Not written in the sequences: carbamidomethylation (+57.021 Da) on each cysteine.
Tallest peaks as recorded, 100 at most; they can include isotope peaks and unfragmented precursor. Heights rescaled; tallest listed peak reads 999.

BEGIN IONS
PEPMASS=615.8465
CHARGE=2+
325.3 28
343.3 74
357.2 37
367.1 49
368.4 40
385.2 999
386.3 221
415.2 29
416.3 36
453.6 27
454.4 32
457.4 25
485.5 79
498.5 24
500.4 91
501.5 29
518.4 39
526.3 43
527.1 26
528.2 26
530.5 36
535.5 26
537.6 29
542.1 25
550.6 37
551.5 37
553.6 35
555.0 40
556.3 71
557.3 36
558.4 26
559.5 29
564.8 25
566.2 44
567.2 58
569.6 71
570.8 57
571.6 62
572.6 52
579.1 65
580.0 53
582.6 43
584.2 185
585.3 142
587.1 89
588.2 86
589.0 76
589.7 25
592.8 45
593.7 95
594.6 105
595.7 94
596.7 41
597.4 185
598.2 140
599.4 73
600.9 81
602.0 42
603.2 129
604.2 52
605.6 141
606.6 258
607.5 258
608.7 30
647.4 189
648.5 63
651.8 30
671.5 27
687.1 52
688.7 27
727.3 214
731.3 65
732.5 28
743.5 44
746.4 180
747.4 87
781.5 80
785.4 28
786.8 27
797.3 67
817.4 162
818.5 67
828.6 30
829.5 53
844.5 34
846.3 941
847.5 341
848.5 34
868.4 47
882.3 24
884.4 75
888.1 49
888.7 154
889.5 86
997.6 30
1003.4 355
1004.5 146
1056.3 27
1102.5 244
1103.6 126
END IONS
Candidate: KVDAAVFDPLR
Posterior probability: 99%
Modifications: none
Theoretical neutral mass: 1229.6768 Da
Precursor error: +1.3 ppm
Share of listed intensity explained: 48%
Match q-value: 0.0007
Taxon: Mus musculus
Neutral mass: 1229.678 Da
Stretches of unproven order: P9-R11
Peak identities: 385.2 -> y3, 500.4 -> y4, 647.4 -> y5, 746.4 -> y6, 817.4 -> y7, 888.7 -> y8, 1003.4 -> y9, 1102.5 -> y10, 343.3 -> b3, 584.2 -> b6, 731.3 -> b7, 846.3 -> b8, 567.2 -> b6-NH3, 501.5 -> y4 M+1, 648.5 -> y5 M+1, 732.5 -> b7 M+1, 747.4 -> y6 M+1, 818.5 -> y7 M+1, 847.5 -> b8 M+1, 1004.5 -> y9 M+1, 1103.6 -> y10 M+1

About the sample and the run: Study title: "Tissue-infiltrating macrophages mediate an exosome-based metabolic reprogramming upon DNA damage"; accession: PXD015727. Organism: Mus musculus. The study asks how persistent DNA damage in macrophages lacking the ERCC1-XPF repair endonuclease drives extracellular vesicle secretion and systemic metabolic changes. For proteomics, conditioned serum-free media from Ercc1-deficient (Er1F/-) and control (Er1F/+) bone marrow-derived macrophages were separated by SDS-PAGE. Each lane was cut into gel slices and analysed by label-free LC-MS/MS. Proteins were cut into peptides with trypsin. The spectra were recorded on LTQ Orbitrap. Fragment m/z values are accurate only to about 0.5.